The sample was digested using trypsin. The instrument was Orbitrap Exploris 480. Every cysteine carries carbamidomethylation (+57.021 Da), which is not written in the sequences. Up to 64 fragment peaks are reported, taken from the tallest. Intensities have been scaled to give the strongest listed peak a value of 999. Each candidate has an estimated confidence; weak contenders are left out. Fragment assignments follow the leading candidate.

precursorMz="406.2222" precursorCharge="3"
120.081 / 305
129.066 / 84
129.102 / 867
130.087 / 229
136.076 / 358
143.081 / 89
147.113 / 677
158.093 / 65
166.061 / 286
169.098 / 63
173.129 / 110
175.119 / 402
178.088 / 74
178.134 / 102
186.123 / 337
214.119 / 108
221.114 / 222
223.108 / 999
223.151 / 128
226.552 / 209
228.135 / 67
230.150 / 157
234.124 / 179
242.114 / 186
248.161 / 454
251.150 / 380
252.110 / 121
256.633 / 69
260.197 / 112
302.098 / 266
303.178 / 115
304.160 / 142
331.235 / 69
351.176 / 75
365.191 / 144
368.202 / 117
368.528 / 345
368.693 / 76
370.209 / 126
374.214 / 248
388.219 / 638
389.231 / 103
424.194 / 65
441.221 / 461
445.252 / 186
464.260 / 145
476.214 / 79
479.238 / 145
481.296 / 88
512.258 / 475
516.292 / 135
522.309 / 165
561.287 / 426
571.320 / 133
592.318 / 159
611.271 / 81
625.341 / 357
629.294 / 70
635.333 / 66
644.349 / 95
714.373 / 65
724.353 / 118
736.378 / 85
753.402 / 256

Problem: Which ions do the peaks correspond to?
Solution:
175.119 → y1 +R
304.160 → y2 +E
441.221 → y3 +H
221.114 → y3++
512.258 → y4 +A
256.633 → y4++
625.341 → y5 +L
753.402 → y6 +Q
368.528 → y9+++ +HNV
251.150 → b2 +LH
365.191 → b3 +N
464.260 → b4 +V
592.318 → b5 +Q
158.093 → y1-NH3
424.194 → y3-NH3
736.378 → y6-NH3
368.202 → y6-H2O++
368.693 → y6-NH3++
351.176 → int HNV
479.238 → int HNVQ

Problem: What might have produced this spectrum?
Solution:
1. LHNVQLAHER | 99%